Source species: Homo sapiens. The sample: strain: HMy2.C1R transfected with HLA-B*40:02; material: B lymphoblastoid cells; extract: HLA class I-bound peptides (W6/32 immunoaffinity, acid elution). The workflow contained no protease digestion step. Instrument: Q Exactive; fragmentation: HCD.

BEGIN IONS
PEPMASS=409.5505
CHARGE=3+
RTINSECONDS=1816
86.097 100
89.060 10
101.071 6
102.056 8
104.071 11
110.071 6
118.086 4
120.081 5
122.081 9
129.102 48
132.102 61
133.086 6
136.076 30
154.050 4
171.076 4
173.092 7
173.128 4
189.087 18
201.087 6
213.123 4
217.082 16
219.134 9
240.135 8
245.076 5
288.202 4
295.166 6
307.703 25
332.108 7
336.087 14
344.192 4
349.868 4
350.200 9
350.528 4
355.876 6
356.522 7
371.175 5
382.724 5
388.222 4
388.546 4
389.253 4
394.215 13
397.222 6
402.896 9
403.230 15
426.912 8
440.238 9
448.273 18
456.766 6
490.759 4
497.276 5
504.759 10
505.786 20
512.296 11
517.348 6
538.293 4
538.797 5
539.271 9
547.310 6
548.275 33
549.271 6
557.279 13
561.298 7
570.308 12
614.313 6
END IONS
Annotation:
132.102,y1 +L
219.134,y2 +S
448.273,y7++
505.786,y8++ +D
570.308,y9++ +E
217.082,b2 +SE
332.108,b3 +D
504.759,b8++
548.275,b9++ +S
497.276,y8-NH3++
561.298,y9-H2O++
539.271,b9-H2O++
189.087,a2
245.076,internal-ED
86.097,L/I immonium
102.056,E immonium
136.076,Y immonium
Candidate sequences:
  SEDKRKTYSL (very strong, 99%)
PTMs: none
Chemical formula: C52H87N15O19
Calculated monoisotopic mass: 1225.6303 Da
Precursor error: -0.5 ppm
Bonds covered: 5 of 9
Protein: 1-phosphatidylinositol 3-phosphate 5-kinase (PIKFYVE, Q9Y2I7)
Protein's organism: Homo sapiens
Stretches of unproven order: K4-Y8